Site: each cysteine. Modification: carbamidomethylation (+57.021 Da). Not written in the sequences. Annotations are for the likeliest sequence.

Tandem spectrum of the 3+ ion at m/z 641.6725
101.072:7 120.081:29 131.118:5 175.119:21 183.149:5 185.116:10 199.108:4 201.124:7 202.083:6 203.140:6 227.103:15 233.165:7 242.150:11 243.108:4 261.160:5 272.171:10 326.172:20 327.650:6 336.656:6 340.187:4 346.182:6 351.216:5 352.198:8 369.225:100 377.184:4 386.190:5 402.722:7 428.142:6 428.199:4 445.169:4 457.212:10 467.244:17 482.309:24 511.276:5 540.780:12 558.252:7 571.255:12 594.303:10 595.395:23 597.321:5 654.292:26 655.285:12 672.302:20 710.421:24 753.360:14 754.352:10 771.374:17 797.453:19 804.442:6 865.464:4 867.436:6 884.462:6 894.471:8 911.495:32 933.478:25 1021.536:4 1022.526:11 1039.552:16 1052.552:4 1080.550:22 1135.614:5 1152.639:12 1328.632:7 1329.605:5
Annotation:
| m/z | ion |
|---|---|
| 101.072 | immonium Q |
| 175.119 | y1 |
| 185.116 | y3^2 |
| 199.108 | a2 |
| 201.124 | int. TV |
| 202.083 | int. NS |
| 227.103 | b2 |
| 242.150 | int. LQ |
| 243.108 | int. QN |
| 272.171 | y2 |
| 326.172 | b3 |
| 351.216 | y3-18 |
| 352.198 | y3-17 |
| 369.225 | y3 |
| 445.169 | int. QNSD |
| 457.212 | b4 |
| 482.309 | y4 |
| 511.276 | y9-18^2 |
| 571.255 | b5 |
| 595.395 | y5 |
| 654.292 | b6-18 |
| 672.302 | b6 |
| 710.421 | y6 |
| 753.360 | b7-18 |
| 754.352 | b7-17 |
| 771.374 | b7 |
| 797.453 | y7 |
| 867.436 | b8-17 |
| 884.462 | b8 |
| 894.471 | y8-17 |
| 911.495 | y8 |
| 1021.536 | y9-18 |
| 1022.526 | y9-17 |
| 1039.552 | y9 |
| 1135.614 | y10-17 |
| 1152.639 | y10 |
Sequence: PEVMNTVLQNSDLLPPR (prob. 0.99)
Theoretical neutral mass: 1921.9931 Da
Error: +1.3 ppm
Intensity explained: 69%
Bonds covered: 15 of 16
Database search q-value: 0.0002
From protein: Coatomer subunit beta' (COPB2, A0A8V1A960)
Taxon: Gallus gallus
Observed mass: 1921.996 Da
Residues whose order the peaks leave open: P1-E2

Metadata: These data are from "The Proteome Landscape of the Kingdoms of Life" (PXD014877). The sample: organism: Gallus gallus; fraction: high-pH fraction 7. Peptides were produced with trypsin as the protease. Fragmentation: HCD; instrument: Q Exactive.